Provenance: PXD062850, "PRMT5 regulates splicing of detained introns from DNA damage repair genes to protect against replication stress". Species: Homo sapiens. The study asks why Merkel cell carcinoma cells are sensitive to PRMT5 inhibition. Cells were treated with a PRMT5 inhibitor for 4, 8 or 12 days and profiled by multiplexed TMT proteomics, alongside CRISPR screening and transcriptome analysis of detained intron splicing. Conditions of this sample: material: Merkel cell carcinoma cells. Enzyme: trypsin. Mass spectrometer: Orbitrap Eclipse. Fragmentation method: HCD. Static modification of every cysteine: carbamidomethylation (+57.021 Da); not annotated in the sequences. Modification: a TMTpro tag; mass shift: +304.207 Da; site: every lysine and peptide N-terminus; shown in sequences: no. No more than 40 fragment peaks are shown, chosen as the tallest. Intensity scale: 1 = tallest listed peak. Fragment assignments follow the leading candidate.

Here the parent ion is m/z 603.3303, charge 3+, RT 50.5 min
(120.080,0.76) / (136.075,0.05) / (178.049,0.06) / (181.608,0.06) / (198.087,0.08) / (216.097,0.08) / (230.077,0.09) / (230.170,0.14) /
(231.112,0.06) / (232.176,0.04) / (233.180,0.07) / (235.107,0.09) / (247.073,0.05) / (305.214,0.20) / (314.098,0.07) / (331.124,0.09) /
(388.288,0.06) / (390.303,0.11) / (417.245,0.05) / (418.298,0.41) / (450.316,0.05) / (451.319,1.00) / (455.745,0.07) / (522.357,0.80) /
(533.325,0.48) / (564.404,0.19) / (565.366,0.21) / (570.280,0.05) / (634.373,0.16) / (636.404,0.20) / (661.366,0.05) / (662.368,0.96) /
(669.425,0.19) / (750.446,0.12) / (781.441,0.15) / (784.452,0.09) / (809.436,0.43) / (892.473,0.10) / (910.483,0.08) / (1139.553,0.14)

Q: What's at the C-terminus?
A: That is lysine (K).

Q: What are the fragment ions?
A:
m/z 451.319: y1
m/z 522.357: y2
m/z 669.425: y3
m/z 784.452: y4
m/z 418.298: b1
m/z 533.325: b2
m/z 662.368: b3
m/z 809.436: b4
m/z 910.483: b5
m/z 1139.553: b7
m/z 892.473: b5-H2O
m/z 390.303: a1
m/z 634.373: a3
m/z 781.441: a4
m/z 198.087: internal TN-H2O
m/z 216.097: internal TN
m/z 230.077: internal ND
m/z 331.124: internal TND
m/z 120.080: imm(F)
m/z 305.214: intact tag

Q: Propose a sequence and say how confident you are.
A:
#1 LDEFTNDFAK	0.99